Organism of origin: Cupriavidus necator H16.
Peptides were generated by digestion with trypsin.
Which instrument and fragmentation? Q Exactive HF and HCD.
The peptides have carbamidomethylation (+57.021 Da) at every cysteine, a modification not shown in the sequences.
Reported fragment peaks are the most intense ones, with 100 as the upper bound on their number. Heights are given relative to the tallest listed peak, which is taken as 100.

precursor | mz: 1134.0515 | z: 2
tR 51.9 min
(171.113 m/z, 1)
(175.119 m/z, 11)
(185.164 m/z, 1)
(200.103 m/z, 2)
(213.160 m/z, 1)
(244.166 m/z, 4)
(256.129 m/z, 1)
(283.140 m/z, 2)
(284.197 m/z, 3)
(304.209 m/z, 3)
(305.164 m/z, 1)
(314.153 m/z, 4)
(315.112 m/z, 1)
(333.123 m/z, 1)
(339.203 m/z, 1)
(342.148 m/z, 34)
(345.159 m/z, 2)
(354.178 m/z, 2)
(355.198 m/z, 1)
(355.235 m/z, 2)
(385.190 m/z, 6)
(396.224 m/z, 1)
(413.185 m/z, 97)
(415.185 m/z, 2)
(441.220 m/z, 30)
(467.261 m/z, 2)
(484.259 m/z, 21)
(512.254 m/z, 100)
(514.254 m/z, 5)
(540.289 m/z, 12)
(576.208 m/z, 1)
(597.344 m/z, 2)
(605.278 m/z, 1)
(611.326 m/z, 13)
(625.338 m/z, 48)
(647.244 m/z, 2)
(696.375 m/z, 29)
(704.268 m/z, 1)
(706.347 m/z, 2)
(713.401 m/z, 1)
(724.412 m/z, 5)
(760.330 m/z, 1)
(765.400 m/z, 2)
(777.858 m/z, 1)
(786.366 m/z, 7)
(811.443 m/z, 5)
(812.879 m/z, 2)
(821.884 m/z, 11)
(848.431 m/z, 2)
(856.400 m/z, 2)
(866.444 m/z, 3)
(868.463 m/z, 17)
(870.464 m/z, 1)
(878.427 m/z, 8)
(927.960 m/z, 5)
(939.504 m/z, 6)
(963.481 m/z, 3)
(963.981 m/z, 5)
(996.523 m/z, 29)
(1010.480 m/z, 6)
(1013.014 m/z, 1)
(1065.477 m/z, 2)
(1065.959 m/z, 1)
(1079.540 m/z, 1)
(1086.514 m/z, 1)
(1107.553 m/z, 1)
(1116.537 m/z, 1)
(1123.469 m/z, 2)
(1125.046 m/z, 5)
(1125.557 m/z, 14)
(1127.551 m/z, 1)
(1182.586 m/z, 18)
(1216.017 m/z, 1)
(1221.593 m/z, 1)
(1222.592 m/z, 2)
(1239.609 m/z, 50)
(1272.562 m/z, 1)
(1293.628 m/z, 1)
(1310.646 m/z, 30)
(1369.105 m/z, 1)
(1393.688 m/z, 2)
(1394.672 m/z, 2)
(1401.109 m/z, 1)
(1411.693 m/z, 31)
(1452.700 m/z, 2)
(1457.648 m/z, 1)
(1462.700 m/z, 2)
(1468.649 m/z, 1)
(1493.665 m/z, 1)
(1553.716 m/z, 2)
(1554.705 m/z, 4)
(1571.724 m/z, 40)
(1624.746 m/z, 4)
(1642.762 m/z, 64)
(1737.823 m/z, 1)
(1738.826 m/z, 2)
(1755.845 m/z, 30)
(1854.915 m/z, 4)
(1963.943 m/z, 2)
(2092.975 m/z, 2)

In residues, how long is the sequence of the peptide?
23 residues long.

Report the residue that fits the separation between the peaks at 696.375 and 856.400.
The gap amounts to 160.025; the matching residue is cysteine (C) with carbamidomethylation at residue mass 160.031.

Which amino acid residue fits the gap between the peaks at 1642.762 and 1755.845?
A gap of 113.083 fits leucine or isoleucine (L/I), residue mass 113.084.

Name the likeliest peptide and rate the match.
[Gln->pyro-Glu]-QMVAVIACTAGGEGAGSLAVHER (prob. 0.99)

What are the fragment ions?
b5 (512.254) | b4 (413.185) | y17 (1642.762) | y13 (1239.609) | b6 (625.338) | y16 (1571.724) | b3 (342.148) | y15 (1411.693) | y18 (1755.845) | y14 (1310.646) | y3 (441.220) | b7 (696.375) | y10 (996.523) | a5 (484.259) | y12 (1182.586) | y8 (868.463) | y11 (1125.557) | y5 (611.326) | y4 (540.289) | y1 (175.119) | y17++ (821.884) | y18++ (878.427) | y16++ (786.366) | a4 (385.190) | b10-H2O (1010.480) | y9 (939.504) | y7 (811.443) | parent-H2O++ (1125.046) | y6 (724.412) | y20++ iso1 (963.981) | y19++ (927.960) | y19 (1854.915) | a3 (314.153) | y16-NH3 (1554.705) | y17-H2O (1624.746) | y20++ (963.481) | int. AVI (284.197) | b22 (2092.975) | a6 (597.344) | int. IAC (345.159) | y15-NH3 (1394.672) | y15++ (706.347) | y13-NH3 (1222.592) | b8 (856.400) | b21 (1963.943) | y18-NH3 (1738.826) | y16-H2O (1553.716) | y15-H2O (1393.688) | int. AVIA (355.235) | y17-H2O++ (812.879) | y13-H2O (1221.593) | y11-H2O (1107.553) | y14-NH3 (1293.628) | int. VA (171.113) | int. VI (213.160) | y21++ (1013.014) | int. ACT (333.123) | y18-H2O (1737.823) | int. ACT-H2O (315.112) | y16-NH3++ (777.858) | int. VI-CO (185.164)

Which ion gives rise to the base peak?
It is b5 at m/z 512.254: the first 5 residues (QMVAV), charge 1+.

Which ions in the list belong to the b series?
b3, b4, b5, b6, b7, b8, b21 and b22.

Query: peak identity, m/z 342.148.
The m/z 342.148 peak is b3, meaning the first 3 residues (QMV), charge 1+.

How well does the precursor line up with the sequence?
m/z (calc) = 1134.0490; error = +2.2 ppm.